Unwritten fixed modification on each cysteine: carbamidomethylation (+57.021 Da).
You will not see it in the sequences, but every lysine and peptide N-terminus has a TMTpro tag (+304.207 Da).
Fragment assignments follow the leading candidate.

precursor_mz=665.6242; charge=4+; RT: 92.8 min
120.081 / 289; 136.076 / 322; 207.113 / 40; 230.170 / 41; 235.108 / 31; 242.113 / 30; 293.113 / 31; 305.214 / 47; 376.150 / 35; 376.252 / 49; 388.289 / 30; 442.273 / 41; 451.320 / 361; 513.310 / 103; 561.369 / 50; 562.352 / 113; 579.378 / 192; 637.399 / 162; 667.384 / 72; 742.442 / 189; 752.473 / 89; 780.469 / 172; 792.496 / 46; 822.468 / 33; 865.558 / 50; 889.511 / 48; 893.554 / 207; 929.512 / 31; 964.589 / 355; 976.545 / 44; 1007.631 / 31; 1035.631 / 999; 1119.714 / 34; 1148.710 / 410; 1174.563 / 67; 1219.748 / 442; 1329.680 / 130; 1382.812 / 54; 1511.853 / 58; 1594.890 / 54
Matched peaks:
y1 +K	451.320
y2 +Q	579.378
y3 +Y	742.442
y4 +F	889.511
y5 +S	976.545
b1 +H	442.273
b2 +A	513.310
b4 +PG	667.384
b5 +L	780.469
b6 +I	893.554
b7 +A	964.589
b8 +A	1035.631
b9 +L	1148.710
b10 +A	1219.748
b11 +Y	1382.812
b12 +E	1511.853
y2-H2O	561.369
y2-NH3	562.352
b13-H2O	1594.890
a5	752.473
a6	865.558
a8	1007.631
AY-CO internal	207.113
AY internal	235.108
YE internal	293.113
immonium F	120.081
immonium Y	136.076
tag ion	305.214
ID: HAPGLIAALAYETASFYQK
Match probability: 99%
Competing matches: none
Modified residues: only the fixed ones; Chemical formula: C112[13C]14H193N25[15N]4O33; Calculated mass: 2658.4667 Da; Error: +0.4 ppm; Bond coverage: 16 of 18; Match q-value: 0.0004; Protein: BRO1 domain-containing protein BROX (Brox, Q4V8K5); Protein's organism: Rattus norvegicus; Neutral mass: 2658.468 Da

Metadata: Sample species: Rattus norvegicus. Conditions of this sample: material: hippocampus; time: young adult (8 weeks old at start); tmt mix: ethanol gavage and water gavage rats; fraction: 18. enzyme=trypsin. Mass spectrometer: Q Exactive HF.